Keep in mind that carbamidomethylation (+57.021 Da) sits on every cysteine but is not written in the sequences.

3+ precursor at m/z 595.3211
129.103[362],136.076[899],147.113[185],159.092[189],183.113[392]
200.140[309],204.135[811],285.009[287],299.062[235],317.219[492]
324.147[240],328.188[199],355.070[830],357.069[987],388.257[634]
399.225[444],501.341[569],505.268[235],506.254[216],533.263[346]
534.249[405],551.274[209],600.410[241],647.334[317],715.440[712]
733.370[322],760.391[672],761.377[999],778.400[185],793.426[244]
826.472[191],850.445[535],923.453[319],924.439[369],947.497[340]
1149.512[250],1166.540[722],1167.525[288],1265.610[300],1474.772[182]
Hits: {"QVWHLNYQDVIAIGK": "almost certain"}
Elemental formula: C83H126N22O22
Error: -0.1 ppm
Intensity explained: 70%
Bonds covered: 9 of 14
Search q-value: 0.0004
Neutral mass: 1782.941 Da
Residues whose order the peaks leave open: Q1-H4, L5-N6, Y7-Q8
Peak identities:
  129.103 y1-H2O
  136.076 imm. Y
  147.113 y1
  159.092 imm. W
  200.140 a2
  204.135 y2
  317.219 y3
  324.147 int(WH)
  328.188 int(DVI)
  388.257 y4
  399.225 int(DVIA)
  501.341 y5
  533.263 b4-H2O
  534.249 b4-NH3
  551.274 b4
  600.410 y6
  647.334 b5-NH3
  715.440 y7
  760.391 b6-H2O
  761.377 b6-NH3
  778.400 b6
  826.472 y8-NH3
  923.453 b7-H2O
  924.439 b7-NH3
  1166.540 b9-H2O
  1167.525 b9-NH3
  1265.610 b10-H2O

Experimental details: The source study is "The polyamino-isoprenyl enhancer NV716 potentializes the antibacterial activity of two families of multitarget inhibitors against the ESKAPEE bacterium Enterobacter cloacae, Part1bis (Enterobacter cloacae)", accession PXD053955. Sample origin: Enterobacter cloacae. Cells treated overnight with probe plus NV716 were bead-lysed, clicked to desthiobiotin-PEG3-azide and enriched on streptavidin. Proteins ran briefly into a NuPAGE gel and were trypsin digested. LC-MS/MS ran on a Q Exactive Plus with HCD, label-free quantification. Sample conditions: strain: ATCC 23355; material: cell lysate; extract: streptavidin enrichment of click-labelled proteins. Protease: trypsin. Mass spectrometer used: Q Exactive Plus. Where isotope peaks gave a fragment's charge, it was converted to its singly charged m/z.